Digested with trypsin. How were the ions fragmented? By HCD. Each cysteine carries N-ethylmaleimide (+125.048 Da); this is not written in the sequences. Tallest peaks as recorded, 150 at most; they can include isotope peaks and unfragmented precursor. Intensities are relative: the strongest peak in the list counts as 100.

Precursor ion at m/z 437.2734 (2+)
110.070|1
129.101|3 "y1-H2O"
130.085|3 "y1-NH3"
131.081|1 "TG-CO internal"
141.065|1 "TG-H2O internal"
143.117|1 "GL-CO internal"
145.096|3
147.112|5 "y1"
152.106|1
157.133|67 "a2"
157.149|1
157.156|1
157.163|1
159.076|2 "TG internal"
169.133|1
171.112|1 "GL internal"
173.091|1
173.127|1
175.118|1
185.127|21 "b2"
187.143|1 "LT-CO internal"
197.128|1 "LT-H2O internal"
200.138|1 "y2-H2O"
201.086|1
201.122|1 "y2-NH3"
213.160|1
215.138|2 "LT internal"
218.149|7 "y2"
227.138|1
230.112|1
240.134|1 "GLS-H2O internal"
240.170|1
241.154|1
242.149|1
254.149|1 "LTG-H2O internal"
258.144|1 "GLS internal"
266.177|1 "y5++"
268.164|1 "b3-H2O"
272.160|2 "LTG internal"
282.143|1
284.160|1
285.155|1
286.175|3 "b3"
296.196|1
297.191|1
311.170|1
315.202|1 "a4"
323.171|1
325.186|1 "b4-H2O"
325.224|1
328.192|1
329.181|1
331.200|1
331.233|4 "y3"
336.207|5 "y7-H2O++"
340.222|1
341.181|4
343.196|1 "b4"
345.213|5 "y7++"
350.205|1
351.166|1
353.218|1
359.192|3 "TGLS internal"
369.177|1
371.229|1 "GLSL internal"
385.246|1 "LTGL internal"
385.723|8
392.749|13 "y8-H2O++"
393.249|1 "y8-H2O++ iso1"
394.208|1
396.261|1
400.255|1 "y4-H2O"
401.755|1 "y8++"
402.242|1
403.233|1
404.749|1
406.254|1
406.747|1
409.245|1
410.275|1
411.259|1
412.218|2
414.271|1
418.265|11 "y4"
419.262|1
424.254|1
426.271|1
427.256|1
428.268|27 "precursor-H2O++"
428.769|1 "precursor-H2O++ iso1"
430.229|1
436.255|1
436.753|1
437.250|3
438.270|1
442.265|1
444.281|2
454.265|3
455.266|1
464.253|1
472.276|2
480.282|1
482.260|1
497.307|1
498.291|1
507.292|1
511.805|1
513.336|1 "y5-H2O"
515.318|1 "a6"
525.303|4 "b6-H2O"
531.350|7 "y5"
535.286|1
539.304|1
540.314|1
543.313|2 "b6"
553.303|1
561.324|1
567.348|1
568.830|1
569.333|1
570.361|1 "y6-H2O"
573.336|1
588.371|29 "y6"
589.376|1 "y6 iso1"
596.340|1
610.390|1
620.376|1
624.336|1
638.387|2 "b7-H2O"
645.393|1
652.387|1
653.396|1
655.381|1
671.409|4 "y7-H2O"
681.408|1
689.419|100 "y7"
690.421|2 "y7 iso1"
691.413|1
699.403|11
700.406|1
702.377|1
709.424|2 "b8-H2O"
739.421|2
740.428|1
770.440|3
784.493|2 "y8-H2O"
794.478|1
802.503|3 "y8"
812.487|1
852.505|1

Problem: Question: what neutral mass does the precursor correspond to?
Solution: 872.532 Da, where the mass equals 2 times (m/z − 1.00728).

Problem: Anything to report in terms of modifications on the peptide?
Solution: No modifications to list.

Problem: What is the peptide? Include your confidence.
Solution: ALTGLSLAK, very high

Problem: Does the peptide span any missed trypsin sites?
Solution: None present.

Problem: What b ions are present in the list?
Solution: b2, b3, b4 and b6.

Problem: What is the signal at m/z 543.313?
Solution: m/z 543.313 is identified as b6, representing the first 6 residues (ALTGLS), charge 1+.

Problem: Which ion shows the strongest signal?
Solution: The signal at m/z 689.419 corresponds to y7, namely the last 7 residues (TGLSLAK), charge 1+.